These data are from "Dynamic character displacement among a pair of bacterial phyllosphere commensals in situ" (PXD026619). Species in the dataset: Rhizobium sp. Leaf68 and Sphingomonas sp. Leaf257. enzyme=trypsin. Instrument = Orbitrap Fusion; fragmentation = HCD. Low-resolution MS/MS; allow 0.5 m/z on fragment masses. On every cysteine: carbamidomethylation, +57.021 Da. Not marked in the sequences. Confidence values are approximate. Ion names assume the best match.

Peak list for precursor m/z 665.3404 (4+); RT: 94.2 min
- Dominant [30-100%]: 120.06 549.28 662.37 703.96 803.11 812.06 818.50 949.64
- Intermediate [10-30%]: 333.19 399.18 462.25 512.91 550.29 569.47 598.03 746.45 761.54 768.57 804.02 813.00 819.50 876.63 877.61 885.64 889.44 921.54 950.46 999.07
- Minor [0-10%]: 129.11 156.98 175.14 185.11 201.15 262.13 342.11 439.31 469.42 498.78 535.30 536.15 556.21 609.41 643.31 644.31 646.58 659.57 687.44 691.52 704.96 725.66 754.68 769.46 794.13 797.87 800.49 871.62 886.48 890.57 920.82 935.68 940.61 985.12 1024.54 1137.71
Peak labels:
175.14	y1 +R
262.13	y2 +S
333.19	y3 +A
462.25	y4 +E
549.28	y5 +S
662.37	y6 +L
818.50	y8 +GV
889.44	y9 +A
399.18	b3 +LER
609.41	b5 +PI
746.45	b6 +H
439.31	b7^2 +M
1024.54	b8 +F
1137.71	b9 +L
569.47	b9^2
598.03	b10^2 +G
646.58	b11^2 +P
703.96	b12^2 +D
768.57	b13^2 +E
812.06	b14^2 +S
885.64	b15^2 +F
949.64	b17^2 +AG
999.07	b18^2 +V
644.31	y6-H2O
800.49	y8-H2O
803.11	b14-H2O^2
876.63	b15-H2O^2
940.61	b17-H2O^2
512.91	b8^2 or b13^3
761.54	y15^2 or y7
120.06	immonium F
550.29	y5 M+1
819.50	y8 M+1
890.57	y9 M+1
Putative peptide: LERPIHMFLGPDESFAGVLSEASR (99%)
Mods: none
Monoisotopic mass: 2657.3272 Da
Precursor error: +2.0 ppm
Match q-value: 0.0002
Observed mass: 2657.332 Da
Stretches of unproven order: L1-R3, P4-I5